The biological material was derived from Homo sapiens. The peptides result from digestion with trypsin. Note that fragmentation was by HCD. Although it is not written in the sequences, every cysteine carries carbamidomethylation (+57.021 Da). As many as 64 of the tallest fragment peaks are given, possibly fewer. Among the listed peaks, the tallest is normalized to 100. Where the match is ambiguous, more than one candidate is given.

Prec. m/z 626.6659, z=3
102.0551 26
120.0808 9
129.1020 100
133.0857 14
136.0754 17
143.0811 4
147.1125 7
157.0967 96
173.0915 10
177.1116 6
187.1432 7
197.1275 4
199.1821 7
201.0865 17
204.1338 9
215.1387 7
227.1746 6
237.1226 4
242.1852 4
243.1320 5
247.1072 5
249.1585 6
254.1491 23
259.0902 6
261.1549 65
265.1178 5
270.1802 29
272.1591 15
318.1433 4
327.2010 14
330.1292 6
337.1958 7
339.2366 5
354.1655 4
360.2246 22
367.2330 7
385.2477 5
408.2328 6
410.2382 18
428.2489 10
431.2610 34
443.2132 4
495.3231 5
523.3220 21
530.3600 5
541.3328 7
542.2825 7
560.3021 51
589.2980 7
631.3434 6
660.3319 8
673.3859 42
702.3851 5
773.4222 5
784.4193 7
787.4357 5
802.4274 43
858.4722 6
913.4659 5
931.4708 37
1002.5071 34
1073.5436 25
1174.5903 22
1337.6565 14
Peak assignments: 147.1125 -> y1 +K; 204.1338 -> y2 +G; 261.1549 -> y3 +G; 360.2246 -> y4 +V; 431.2610 -> y5 +A; 560.3021 -> y6 +E; 673.3859 -> y7 +I; 337.1958 -> y7++; 802.4274 -> y8 +E; 931.4708 -> y9 +E; 1002.5071 -> y10 +A; 1073.5436 -> y11 +A; 1174.5903 -> y12 +T; 1337.6565 -> y13 +Y; 157.0967 -> b1 +(carb)-L; 270.1802 -> b2 +L; 327.2010 -> b3 +G; 428.2489 -> b4 +T; 541.3328 -> b5 +I; 784.4193 -> y8-H2O; 913.4659 -> y9-H2O; 660.3319 -> y13-H2O++; 410.2382 -> b4-H2O; 523.3220 -> b5-H2O; 787.4357 -> b7-H2O; 858.4722 -> b8-H2O; 129.1020 -> a1; 242.1852 -> a2; 143.0811 -> internal AA; 173.0915 -> internal TA; 187.1432 -> internal TI-CO; 197.1275 -> internal TI-H2O; 201.0865 -> internal AE; 215.1387 -> internal TI; 237.1226 -> internal YT-CO; 243.1320 -> internal EI; 247.1072 -> internal YT-H2O; 254.1491 -> internal LGT-H2O; 259.0902 -> internal EE; 265.1178 -> internal YT; 272.1591 -> internal LGT; 330.1292 -> internal AEE; 443.2132 -> internal AEEI; 102.0551 -> immonium E; 136.0754 -> immonium Y
Likeliest peptide: (carb)-LLGTIYTAAEEIEAVGGK (prob. 0.99)
Modifications: carbamylation on the N-terminus | Molecular formula: C83H136N20O29 | Monoisotopic mass: 1876.9782 Da | Precursor mass error: -1.2 ppm | Protein's organism: Homo sapiens | Observed mass: 1876.976 Da | Order not fixed by the main ion series: none